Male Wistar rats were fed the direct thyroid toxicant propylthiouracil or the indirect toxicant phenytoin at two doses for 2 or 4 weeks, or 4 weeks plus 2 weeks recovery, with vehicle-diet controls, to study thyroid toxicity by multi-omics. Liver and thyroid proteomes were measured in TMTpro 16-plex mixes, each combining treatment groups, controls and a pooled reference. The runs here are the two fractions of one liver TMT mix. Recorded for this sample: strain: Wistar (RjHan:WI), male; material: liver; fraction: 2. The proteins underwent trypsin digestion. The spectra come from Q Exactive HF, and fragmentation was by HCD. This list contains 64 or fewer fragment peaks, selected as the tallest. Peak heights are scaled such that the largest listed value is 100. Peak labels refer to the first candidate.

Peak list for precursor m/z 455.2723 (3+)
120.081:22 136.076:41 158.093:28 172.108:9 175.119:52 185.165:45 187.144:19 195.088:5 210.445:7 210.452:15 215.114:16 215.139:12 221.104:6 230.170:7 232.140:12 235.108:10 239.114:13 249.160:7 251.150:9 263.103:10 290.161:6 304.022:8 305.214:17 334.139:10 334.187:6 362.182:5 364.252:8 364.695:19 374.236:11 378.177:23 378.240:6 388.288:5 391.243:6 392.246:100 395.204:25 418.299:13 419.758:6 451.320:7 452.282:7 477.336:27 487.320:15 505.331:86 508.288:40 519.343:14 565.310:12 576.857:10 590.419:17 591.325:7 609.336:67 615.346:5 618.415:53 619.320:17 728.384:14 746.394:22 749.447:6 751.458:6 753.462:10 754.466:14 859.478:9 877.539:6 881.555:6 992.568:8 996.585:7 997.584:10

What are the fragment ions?
y1 +R (175.12) | y2 +G (232.14) | y3 +Y (395.20) | y4 +L (508.29) | y5 +T (609.34) | y6 +H (746.39) | y7 +L (859.48) | b1 +[+304.2071]-S (392.25) | b2 +L (505.33) | b3 +L (618.42) | b4^2 +H (378.24) | y1-NH3 (158.09) | y2-NH3 (215.11) | y3-NH3 (378.18) | y5-H2O (591.33) | y6-H2O (728.38) | y6-H2O^2 (364.70) | b2-H2O (487.32) | b5-H2O^2 (419.76) | a1 (364.25) | a2 (477.34) | a3 (590.42) | internal-TL-CO (187.14) | internal-TL (215.14) | internal-HT-H2O (221.10) | internal-HT (239.11) | internal-LH (251.15) | immonium Y (136.08) | whole tag (305.21)

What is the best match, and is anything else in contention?
[+304.2071]-SLLHTLYGR (99%)

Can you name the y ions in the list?
y1, y2, y3, y4, y5, y6 and y7.